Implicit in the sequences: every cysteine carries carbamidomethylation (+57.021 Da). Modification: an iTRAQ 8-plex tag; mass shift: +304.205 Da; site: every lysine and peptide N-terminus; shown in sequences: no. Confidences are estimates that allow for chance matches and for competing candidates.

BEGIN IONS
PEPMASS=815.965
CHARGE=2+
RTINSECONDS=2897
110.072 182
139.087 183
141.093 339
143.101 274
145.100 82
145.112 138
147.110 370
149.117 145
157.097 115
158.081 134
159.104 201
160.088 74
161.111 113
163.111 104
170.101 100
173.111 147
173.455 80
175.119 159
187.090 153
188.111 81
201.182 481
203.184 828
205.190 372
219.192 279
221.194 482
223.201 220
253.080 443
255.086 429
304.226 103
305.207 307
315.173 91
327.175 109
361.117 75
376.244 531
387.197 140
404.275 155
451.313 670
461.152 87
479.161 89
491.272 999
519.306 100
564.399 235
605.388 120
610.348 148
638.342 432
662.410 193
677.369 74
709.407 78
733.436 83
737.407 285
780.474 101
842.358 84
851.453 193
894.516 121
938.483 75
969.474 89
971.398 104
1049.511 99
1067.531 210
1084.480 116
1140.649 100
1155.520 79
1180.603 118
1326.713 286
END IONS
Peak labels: y1 at 451.313; y2 at 564.399; y4 at 780.474; y5 at 894.516; y7 at 1140.649; b1 at 376.244; b2 at 491.272; b3 at 638.342; b4 at 737.407; b5 at 851.453; b6 at 938.483; b7 at 1067.531; b8 at 1180.603; b7-H2O at 1049.511; a3 at 610.348
Call: ADFVNSELK
Chance of being right: 0.99
Mods: only the fixed ones | Chemical formula: C59[13C]14H119N17[15N]2O22 | Calculated mass: 1629.9187 Da | Bond coverage: 8 of 8 | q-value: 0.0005 | Termini: one end was not made by the enzyme

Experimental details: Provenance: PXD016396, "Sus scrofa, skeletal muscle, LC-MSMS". Sample from Sus scrofa domesticus. Weaned piglets were fed a control diet (1.31% lysine), a lysine-deficient diet (0.83%), or a lysine-deficient diet followed by rescue with the control level, to test whether satellite cells and the mTORC1 pathway mediate lysine-driven muscle growth. Longissimus dorsi muscle from day 28 was analysed by 8-plex iTRAQ proteomics, with the three diet groups multiplexed in each run. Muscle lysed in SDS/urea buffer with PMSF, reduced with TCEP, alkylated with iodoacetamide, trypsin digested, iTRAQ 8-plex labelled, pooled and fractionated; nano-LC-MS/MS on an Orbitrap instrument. Conditions of this sample: run type: fraction series; strain: Duroc x Landrace x Large White crossbred; material: longissimus dorsi skeletal muscle; multiplexed diets: control (1.31% lysine), lysine deficiency (0.83% lysine), lysine rescue, pooled reference; fraction: 10. Protein digestion was performed with trypsin. Measured on Orbitrap Fusion (HCD).